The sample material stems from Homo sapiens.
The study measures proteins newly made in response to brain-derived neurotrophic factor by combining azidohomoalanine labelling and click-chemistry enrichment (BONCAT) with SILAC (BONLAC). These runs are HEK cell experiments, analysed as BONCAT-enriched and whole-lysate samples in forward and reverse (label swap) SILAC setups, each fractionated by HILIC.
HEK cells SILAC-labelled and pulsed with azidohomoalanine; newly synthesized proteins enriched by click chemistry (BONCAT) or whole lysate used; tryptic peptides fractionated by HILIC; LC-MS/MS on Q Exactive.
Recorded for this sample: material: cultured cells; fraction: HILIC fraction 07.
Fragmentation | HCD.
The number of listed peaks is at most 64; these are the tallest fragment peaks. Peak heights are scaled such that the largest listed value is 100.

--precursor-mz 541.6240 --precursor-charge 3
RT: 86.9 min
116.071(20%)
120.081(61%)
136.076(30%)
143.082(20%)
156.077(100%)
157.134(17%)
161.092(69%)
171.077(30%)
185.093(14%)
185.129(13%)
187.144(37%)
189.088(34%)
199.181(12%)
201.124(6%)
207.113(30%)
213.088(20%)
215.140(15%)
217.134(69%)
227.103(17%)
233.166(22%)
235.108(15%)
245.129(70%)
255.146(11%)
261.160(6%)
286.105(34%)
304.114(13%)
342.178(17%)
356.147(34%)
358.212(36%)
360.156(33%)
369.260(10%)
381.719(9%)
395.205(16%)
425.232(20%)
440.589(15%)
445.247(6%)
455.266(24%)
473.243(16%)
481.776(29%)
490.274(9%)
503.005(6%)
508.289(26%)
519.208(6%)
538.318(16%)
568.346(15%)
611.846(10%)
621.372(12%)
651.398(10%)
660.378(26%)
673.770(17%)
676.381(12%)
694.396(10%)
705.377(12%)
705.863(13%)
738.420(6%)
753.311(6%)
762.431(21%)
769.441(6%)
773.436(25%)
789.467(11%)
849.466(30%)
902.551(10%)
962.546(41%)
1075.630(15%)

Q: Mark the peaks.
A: y1 (156.077), int(PF) (245.129), a2 (161.092), int(PF-CO) (217.134), F immonium (120.081), y9 (962.546), int(PFI) (358.212), b3-H2O (286.105), b2 (189.088), int(DPF) (360.156), b2-H2O (171.077), y8 (849.466), y9++ (481.776), y12++ (660.378), y4 (455.266), int(FI-CO) (233.166), y7 (762.431), y8++ (425.232), int(DP) (213.088), y3 (342.178), int(LSGH) (395.205), y10++ (538.318), int(DPFI) (473.243), y10 (1075.630), y12+++ (440.589), y5 (568.346), int(DP-CO) (185.093), b3 (304.114), y2 (255.146), y11++ (611.846), y7++ (381.719), int(LS) (201.124), int(FI) (261.160)

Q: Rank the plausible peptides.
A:
- TSDPFILSGHILSVH [secure]